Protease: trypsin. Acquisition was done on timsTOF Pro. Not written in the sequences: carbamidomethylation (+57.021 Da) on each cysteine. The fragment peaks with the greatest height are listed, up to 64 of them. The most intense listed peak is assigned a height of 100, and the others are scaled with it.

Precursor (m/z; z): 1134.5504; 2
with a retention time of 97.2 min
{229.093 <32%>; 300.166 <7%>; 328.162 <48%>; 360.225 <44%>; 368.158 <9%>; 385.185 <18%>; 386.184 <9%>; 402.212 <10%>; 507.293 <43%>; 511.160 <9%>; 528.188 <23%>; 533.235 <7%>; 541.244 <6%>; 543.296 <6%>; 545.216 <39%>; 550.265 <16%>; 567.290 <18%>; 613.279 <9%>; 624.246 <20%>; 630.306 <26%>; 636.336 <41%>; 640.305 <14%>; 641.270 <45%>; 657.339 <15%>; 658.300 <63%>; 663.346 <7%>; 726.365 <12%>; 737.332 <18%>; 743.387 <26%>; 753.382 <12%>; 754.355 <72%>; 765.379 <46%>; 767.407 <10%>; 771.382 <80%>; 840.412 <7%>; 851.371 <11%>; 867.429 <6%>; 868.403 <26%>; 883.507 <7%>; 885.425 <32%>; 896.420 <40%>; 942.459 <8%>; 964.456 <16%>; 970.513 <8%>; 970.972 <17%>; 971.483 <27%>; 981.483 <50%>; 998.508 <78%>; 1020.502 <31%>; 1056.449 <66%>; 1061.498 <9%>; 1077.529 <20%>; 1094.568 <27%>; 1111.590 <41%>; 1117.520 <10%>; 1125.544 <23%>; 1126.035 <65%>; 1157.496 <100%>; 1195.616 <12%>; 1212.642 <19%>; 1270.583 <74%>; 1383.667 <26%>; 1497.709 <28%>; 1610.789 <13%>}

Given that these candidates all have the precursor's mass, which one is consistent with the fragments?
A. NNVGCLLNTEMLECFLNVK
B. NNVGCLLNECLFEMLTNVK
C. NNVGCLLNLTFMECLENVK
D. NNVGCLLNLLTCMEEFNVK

D.

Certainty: confident
Matched peaks:
229.093,b2
300.166,a3
328.162,b3
360.225,y3
368.158,b4-NH3
385.185,b4
507.293,y4
528.188,b5-NH3
545.216,b5
630.306,a6
636.336,y5
641.270,b6-NH3
658.300,b6
743.387,a7
754.355,b7-NH3
765.379,y6
771.382,b7
868.403,b8-NH3
885.425,b8
896.420,y7
942.459,y15 2+
970.513,a9
970.972,y16 2+
981.483,b9-NH3
998.508,b9
1020.502,y17 2+
1056.449,y8
1077.529,y18 2+
1094.568,b10-NH3
1111.590,b10
1125.544,p-H2O 2+
1126.035,p-NH3 2+
1157.496,y9
1195.616,b11-NH3
1212.642,b11
1270.583,y10
1383.667,y11
1497.709,y12
1610.789,y13